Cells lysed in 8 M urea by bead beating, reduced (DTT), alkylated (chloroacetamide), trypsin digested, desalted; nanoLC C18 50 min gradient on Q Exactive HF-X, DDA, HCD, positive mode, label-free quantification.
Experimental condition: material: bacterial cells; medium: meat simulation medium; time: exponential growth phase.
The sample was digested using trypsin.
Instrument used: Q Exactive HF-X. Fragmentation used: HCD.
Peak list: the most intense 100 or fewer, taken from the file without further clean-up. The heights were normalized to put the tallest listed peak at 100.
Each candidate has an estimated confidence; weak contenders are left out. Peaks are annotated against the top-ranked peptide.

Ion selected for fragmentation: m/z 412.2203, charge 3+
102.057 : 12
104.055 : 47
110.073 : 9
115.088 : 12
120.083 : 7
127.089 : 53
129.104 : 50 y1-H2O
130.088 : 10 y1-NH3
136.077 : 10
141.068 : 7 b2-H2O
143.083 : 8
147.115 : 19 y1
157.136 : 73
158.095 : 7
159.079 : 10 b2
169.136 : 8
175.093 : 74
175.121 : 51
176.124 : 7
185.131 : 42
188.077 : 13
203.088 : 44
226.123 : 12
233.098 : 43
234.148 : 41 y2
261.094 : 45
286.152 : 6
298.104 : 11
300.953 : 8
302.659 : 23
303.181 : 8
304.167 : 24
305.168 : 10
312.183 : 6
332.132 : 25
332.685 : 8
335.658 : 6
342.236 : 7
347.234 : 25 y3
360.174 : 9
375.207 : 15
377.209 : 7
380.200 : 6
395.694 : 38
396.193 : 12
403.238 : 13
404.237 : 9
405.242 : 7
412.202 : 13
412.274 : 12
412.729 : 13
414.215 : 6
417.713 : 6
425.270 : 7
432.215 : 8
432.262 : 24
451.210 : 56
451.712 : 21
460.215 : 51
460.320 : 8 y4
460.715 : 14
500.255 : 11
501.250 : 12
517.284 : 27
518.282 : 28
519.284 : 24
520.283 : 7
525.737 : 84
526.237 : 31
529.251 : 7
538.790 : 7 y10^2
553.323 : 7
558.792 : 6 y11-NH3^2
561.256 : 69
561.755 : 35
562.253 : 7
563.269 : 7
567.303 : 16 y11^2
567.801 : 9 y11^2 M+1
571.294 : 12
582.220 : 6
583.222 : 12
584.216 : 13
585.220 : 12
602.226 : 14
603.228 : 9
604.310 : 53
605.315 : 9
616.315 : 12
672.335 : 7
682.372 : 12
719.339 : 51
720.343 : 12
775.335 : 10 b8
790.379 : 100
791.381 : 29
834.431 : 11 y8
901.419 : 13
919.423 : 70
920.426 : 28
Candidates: {"TGNKDDGSIISK": "90%"}
Modifications: none | Formula: C50H87N15O21 | Backbone bonds with an ion: 7 of 11 | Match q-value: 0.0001 | Species: Carnobacterium maltaromaticum